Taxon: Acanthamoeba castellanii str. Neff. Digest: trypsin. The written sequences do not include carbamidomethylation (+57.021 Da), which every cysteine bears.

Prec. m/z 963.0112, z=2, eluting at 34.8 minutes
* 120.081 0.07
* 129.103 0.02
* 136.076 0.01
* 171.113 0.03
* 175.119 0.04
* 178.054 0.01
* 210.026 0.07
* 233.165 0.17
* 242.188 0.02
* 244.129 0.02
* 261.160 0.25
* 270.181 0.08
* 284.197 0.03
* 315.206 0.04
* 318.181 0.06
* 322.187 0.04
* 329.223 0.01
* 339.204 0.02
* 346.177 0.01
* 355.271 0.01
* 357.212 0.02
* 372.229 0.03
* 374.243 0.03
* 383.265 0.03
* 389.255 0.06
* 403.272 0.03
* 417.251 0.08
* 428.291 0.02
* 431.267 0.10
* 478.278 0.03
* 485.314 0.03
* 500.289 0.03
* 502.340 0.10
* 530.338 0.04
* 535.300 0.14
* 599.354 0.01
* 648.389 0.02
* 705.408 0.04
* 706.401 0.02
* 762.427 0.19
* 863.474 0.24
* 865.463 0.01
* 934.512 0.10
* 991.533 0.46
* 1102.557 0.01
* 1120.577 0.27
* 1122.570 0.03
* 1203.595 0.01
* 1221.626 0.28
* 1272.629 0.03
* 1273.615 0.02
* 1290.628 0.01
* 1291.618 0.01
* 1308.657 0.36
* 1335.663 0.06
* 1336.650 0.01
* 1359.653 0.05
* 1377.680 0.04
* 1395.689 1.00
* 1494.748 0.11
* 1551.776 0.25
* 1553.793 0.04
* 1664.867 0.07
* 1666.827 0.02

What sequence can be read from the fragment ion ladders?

Precursor: m/z 963.0112; charge: 2+; neutral mass: 1924.008 Da.

Here is the y series, read from the C-terminus and starting from water plus a proton (19.018):
y1 175.119: +156.101 = R
y2 322.187: +147.068 = F
y(n) 478.278: +156.091 = a gap, perhaps R, or G + V
y(n) 535.300: +57.022 = G
y(n) 648.389: +113.089 = L/I
y(n) 705.408: +57.019 = G
y(n) 762.427: +57.019 = G
y(n) 863.474: +101.047 = T
y(n) 934.512: +71.038 = A
y(n) 991.533: +57.021 = G
y(n) 1120.577: +129.044 = E
y(n) 1221.626: +101.049 = T
y(n) 1308.657: +87.031 = S
y(n) 1395.689: +87.032 = S
y(n) 1494.748: +99.059 = V
y(n) 1551.776: +57.028 = G
y(n) 1664.867: +113.091 = L/I
From the last y ion up to MH+: 260.15 = a gap, perhaps F + L/I

In the b series, reading runs from the N-terminus and begins at a proton (1.007):
b2 261.160: +260.153 = a gap, perhaps F + L/I
b3 374.243: +113.083 = L/I
b4 431.267: +57.024 = G
b5 530.338: +99.071 = V

That gives [gap 260.153]LGVSSTEGATGGLG[gap 156.091]FR; these steps do not settle the rest. Read L as L or I.

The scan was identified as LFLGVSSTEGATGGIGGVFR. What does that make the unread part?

260.153 Da is LF, whose residues add up to 260.152.
156.091 Da is GV, whose residues add up to 156.090.
Total: 1924.005 Da calculated, 1924.008 Da from the precursor.

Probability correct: 0.99
Assigned peaks: y1 +R at 175.119, y2 +F at 322.187, y4 +GV at 478.278, y5 +G at 535.300, y6 +I at 648.389, y7 +G at 705.408, y8 +G at 762.427, y9 +T at 863.474, y10 +A at 934.512, y11 +G at 991.533, y12 +E at 1120.577, y13 +T at 1221.626, y14 +S at 1308.657, y15 +S at 1395.689, y16 +V at 1494.748, y17 +G at 1551.776, y18 +L at 1664.867, b2 +LF at 261.160, b3 +L at 374.243, b4 +G at 431.267, b5 +V at 530.338, y12-H2O at 1102.557, y15-H2O at 1377.680, b6-H2O at 599.354, a2 at 233.165, a4 at 403.272, a5 at 502.340, int LG at 171.113, int GVS at 244.129, int LGV at 270.181, int FLG at 318.181, int LGVS at 357.212, int FLGV at 417.251, Imm-F at 120.081